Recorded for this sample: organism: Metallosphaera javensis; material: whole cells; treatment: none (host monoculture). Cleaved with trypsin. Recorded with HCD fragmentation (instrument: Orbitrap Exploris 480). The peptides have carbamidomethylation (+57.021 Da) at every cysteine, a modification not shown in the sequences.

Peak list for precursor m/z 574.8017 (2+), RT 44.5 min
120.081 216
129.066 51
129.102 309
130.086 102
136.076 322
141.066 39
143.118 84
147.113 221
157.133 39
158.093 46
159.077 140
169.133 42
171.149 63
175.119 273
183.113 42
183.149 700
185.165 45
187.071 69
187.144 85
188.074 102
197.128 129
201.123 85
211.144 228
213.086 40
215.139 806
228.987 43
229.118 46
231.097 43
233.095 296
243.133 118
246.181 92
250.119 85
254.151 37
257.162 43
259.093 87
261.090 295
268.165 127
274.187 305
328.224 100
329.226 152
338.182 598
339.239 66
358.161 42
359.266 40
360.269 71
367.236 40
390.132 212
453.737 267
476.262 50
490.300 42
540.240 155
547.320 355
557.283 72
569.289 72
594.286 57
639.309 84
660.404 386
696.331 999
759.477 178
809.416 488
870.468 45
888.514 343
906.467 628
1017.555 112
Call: EIPLGVSDYR
Confidence: 0.99
PTMs: none | Precursor error: +1.3 ppm
Annotated peaks:
120.081 216 ?
129.066 51 ?
129.102 309 ?
130.086 102 ?
136.076 322 Imm-Y
141.066 39 ?
143.118 84 ?
147.113 221 ?
157.133 39 ?
158.093 46 y1-NH3
159.077 140 ?
169.133 42 ?
171.149 63 ?
175.119 273 y1
183.113 42 ?
183.149 700 IP-CO internal
185.165 45 ?
187.071 69 ?
187.144 85 ?
188.074 102 ?
197.128 129 ?
201.123 85 ?
211.144 228 IP internal
213.086 40 ?
215.139 806 a2
228.987 43 ?
229.118 46 ?
231.097 43 ?
233.095 296 ?
243.133 118 b2
246.181 92 ?
250.119 85 ?
254.151 37 ?
257.162 43 ?
259.093 87 ?
261.090 295 ?
268.165 127 PLG internal
274.187 305 ?
328.224 100 ?
329.226 152 ?
338.182 598 y2
339.239 66 ?
358.161 42 ?
359.266 40 ?
360.269 71 ?
367.236 40 PLGV internal
390.132 212 ?
453.737 267 y8++
476.262 50 ?
490.300 42 ?
540.240 155 y4
547.320 355 ?
557.283 72 ?
569.289 72 PLGVSD internal
594.286 57 ?
639.309 84 y5
660.404 386 ?
696.331 999 y6
759.477 178 ?
809.416 488 y7
870.468 45 ?
888.514 343 ?
906.467 628 y8
1017.555 112 ?